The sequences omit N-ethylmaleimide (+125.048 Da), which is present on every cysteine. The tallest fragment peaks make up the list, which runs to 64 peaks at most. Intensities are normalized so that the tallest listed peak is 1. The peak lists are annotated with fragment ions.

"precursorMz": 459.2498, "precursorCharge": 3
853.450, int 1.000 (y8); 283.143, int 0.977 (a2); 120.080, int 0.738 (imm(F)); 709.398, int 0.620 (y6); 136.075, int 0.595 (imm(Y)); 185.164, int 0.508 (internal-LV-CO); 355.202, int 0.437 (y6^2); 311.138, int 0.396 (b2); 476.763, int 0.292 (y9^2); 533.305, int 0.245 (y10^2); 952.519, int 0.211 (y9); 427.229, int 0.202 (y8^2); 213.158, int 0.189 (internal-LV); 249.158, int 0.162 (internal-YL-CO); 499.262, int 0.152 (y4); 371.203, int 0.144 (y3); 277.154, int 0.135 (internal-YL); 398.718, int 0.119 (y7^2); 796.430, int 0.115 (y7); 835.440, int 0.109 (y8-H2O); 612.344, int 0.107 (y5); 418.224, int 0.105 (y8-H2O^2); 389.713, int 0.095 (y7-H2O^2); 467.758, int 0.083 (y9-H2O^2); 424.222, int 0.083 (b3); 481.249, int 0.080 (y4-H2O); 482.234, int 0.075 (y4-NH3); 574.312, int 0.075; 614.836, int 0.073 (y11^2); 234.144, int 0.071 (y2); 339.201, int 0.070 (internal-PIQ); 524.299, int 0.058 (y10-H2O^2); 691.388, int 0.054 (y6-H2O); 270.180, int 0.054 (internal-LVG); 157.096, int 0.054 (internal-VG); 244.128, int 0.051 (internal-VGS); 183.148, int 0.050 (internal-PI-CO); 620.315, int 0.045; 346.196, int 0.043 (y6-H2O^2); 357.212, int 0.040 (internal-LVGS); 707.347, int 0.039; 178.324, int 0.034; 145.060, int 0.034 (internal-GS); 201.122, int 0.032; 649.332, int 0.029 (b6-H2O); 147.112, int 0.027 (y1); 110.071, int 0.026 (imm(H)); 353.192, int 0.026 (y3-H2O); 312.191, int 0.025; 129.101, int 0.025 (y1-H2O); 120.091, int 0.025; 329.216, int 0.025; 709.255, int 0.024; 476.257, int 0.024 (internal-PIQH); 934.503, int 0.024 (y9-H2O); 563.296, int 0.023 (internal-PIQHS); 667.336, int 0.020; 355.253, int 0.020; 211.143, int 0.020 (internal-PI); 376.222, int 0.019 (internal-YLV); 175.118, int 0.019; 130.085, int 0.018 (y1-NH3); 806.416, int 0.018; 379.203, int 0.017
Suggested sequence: FYLVGSPIQHSK [confident]
Modified residues: none | Elemental formula: C65H98N16O17 | Mass error: -1.5 ppm | Explained intensity: 95% | Bond coverage: 11 of 11 | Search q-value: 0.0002 | Observed mass: 1374.728 Da | Order not fixed by the main ion series: none

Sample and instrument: Organisms in this study: Yarrowia lipolytica and Rhodotorula toruloides. Sample details: strain: IFO0880; material: cells; method: label-free data-dependent acquisition, Orbitrap Fusion Lumos. Digest: trypsin. Fragmentation | HCD.